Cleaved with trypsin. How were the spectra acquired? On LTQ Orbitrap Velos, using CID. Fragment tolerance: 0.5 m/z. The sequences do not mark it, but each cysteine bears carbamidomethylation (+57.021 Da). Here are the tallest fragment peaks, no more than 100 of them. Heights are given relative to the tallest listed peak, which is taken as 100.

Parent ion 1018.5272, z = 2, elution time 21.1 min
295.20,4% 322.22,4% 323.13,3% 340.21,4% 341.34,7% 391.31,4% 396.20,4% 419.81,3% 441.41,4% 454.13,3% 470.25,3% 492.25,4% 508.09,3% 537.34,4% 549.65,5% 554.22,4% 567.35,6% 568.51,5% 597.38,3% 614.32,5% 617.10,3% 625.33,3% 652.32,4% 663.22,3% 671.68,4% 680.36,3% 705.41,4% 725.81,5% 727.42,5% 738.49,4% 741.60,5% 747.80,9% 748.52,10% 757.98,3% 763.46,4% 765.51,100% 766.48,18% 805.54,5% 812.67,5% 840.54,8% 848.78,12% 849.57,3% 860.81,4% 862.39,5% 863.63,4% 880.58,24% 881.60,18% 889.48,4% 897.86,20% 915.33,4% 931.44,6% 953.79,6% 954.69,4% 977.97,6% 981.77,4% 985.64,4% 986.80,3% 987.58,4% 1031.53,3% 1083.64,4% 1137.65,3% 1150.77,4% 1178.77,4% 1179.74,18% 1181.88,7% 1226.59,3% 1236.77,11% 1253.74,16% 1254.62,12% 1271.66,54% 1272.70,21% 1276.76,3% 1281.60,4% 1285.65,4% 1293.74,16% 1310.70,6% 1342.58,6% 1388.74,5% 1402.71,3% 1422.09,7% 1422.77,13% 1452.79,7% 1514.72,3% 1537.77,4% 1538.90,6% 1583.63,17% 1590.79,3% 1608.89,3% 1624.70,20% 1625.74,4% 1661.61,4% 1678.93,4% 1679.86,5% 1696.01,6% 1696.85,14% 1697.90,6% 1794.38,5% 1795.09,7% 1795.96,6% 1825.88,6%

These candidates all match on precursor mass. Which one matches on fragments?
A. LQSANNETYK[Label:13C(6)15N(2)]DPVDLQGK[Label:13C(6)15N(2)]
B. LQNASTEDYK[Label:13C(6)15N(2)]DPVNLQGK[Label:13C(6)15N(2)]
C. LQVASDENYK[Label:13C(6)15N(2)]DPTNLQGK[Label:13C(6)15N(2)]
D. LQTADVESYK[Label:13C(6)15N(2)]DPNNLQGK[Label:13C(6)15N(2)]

Answer: C, LQVASDENYK[Label:13C(6)15N(2)]DPTNLQGK[Label:13C(6)15N(2)].

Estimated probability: 99%
Peak labels: 322.22 y3-H2O; 340.21 y3; 341.34 b3; 567.35 y5; 597.38 b6-NH3; 614.32 b6; 748.52 y7-NH3; 765.51 y7; 766.48 y7 M+1; 848.78 y15(2+) or b15(2+); 880.58 y8; 897.86 y16(2+); 1179.74 y10; 1253.74 b11-H2O; 1271.66 b11; 1272.70 b11 M+1; 1276.76 y11-NH3; 1293.74 y11; 1422.77 y12; 1452.79 b13-NH3; 1537.77 y13; 1583.63 b14; 1624.70 y14; 1625.74 y14 M+1; 1696.01 y15; 1696.85 b15; 1697.90 b15 M+1